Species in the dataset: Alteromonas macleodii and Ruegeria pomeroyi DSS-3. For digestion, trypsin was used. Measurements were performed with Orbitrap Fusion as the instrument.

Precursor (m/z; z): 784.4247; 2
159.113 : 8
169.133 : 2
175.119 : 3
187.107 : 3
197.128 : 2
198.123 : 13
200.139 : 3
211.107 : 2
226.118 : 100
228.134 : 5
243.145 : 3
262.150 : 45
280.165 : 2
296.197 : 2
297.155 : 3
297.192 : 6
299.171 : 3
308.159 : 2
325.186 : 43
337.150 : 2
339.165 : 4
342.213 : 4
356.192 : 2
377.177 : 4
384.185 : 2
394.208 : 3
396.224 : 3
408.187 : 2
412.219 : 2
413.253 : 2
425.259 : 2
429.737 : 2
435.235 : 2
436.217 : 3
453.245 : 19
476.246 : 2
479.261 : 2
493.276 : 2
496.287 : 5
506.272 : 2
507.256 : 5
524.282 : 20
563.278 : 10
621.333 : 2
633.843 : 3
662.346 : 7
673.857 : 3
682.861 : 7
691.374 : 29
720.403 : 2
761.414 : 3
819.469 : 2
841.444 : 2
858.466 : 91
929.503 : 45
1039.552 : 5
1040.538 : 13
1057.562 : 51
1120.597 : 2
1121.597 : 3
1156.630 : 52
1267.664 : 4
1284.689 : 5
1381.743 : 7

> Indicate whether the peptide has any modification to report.
No modification to report.

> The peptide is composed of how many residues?
Number of residues: 15.

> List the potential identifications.
SVPQVQAPVVSVDSR
Reliability: 0.99
Not ruled out: none found

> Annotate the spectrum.
a2 (159.113), internal VP-CO (169.133), y1 (175.119), b2 (187.107), internal VP (197.128), internal PQ-CO (198.123), internal QV-CO (200.139), internal PQ (226.118), internal QV (228.134), y2 (262.150), internal PVV (296.197), internal QAP (297.155), internal VQA (299.171), internal VPQ (325.186), internal QVQ (356.192), y3 (377.177), b4-H2O (394.208), internal VQAP (396.224), b4 (412.219), y8++ (429.737), internal PQVQ (453.245), y4 (476.246), b5-H2O (493.276), internal PQVQA (524.282), y5 (563.278), b6-H2O (621.333), y12-H2O++ (633.843), y6 (662.346), y13-NH3++ (682.861), y13++ (691.374), y7 (761.414), y8-NH3 (841.444), y8 (858.466), y9 (929.503), y10-H2O (1039.552), y10-NH3 (1040.538), y10 (1057.562), y11 (1156.630), y12-NH3 (1267.664), y12 (1284.689), y13 (1381.743)

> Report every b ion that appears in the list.
b2 and b4.

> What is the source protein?
Ribonuclease E (rne, Q5LS75, Ruegeria pomeroyi), residues 687 to 701.